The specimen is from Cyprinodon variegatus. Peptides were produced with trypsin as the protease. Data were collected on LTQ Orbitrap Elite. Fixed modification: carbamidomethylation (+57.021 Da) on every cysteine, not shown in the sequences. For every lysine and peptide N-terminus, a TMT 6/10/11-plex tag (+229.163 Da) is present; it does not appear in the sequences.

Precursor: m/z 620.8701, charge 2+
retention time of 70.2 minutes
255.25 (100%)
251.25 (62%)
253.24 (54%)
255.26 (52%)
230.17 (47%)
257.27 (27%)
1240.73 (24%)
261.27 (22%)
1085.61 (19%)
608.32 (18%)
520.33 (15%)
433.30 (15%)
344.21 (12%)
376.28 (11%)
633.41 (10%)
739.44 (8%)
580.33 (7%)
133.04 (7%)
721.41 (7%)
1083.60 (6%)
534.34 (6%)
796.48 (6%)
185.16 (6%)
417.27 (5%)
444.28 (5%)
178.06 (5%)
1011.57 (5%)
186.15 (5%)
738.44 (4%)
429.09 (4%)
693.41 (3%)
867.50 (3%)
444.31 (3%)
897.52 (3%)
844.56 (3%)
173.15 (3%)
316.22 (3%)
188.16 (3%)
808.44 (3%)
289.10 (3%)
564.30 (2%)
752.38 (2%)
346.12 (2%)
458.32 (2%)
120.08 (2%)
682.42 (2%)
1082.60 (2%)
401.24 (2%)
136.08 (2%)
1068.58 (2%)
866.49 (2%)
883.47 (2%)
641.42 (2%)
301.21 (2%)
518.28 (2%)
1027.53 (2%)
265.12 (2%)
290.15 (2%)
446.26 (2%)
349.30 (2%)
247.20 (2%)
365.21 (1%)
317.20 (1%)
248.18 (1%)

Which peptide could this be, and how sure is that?
NTYISGK
Certainty: high, 99%

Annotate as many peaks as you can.
230.17 intact tag, 1240.73 precursor, 608.32 b3, 520.33 y3, 433.30 y2, 344.21 b1, 376.28 y1, 633.41 y4, 580.33 a3, 721.41 b4, 796.48 y5, 417.27 a2, 693.41 a4, 897.52 y6, 316.22 a1, 808.44 b5, 136.08 immonium Y

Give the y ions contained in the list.
y1, y2, y3, y4, y5 and y6.

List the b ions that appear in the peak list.
b1, b3, b4 and b5.

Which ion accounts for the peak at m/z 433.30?
For m/z 433.30, the assignment is y2: the last 2 residues (GK), charge 1+.